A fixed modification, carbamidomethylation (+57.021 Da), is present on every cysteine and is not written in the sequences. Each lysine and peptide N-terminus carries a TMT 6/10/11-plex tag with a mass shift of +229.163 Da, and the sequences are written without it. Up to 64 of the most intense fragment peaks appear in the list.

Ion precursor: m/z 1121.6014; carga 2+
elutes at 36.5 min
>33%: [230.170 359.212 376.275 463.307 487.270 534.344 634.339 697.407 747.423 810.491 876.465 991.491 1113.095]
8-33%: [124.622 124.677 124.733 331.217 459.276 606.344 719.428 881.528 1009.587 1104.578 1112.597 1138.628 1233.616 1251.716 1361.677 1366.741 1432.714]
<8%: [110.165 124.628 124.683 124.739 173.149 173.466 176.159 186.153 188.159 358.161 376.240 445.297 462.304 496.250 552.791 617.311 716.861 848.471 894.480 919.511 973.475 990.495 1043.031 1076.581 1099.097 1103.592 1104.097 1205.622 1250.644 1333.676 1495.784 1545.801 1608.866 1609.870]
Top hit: EQFLEDLEQALYASK
Conf.: 99%
Formula: C96[13C]8H162N20[15N]2O32; Error: -2.3 ppm; Intensity explained: 90%; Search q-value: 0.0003; Source protein: 6-phosphogluconate dehydrogenase, decarboxylating (CTHT_0060270, G0SEZ8); Residues: 355-369; Protein's organism: Chaetomium thermophilum; Observed mass: 2241.188 Da; Residues whose order the peaks leave open: none
Interpreted peaks:
* 230.17 = cleaved tag
* 331.22 = a(1)
* 358.16 = int LED
* 359.21 = b(1)
* 376.28 = y(1)
* 445.30 = y(2)-H2O
* 459.28 = a(2)
* 463.31 = y(2)
* 487.27 = b(2)
* 534.34 = y(3)
* 606.34 = a(3)
* 617.31 = b(3)-NH3
* 634.34 = b(3)
* 697.41 = y(4)
* 719.43 = a(4)
* 747.42 = b(4)
* 810.49 = y(5)
* 848.47 = a(5)
* 876.47 = b(5)
* 881.53 = y(6)
* 973.48 = b(6)-H2O
* 991.49 = b(6)
* 1009.59 = y(7)
* 1076.58 = a(7)
* 1104.58 = b(7)
* 1112.60 = prec-H2O++
* 1113.10 = prec-NH3++
* 1138.63 = y(8)
* 1205.62 = a(8)
* 1233.62 = b(8)
* 1251.72 = y(9)
* 1333.68 = a(9)
* 1361.68 = b(9)
* 1366.74 = y(10)
* 1432.71 = b(10)
* 1495.78 = y(11)
* 1545.80 = b(11)
* 1608.87 = y(12)
* 1609.87 = y(12) isotope

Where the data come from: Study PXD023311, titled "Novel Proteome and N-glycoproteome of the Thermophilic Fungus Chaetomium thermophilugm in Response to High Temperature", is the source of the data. The sample under study is from Thermochaetoides thermophila. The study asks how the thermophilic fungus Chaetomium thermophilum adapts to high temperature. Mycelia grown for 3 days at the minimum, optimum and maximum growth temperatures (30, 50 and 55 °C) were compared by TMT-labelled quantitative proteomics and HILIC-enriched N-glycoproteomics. Sample details: strain: CGMCC 3.17990; material: mycelium; medium: CCM medium; time: 3 days growth; temperature: 30, 50 and 55 °C mixed in one TMT set; fraction: 18. Protease used: trypsin. Which instrument and fragmentation? Q Exactive Plus and HCD.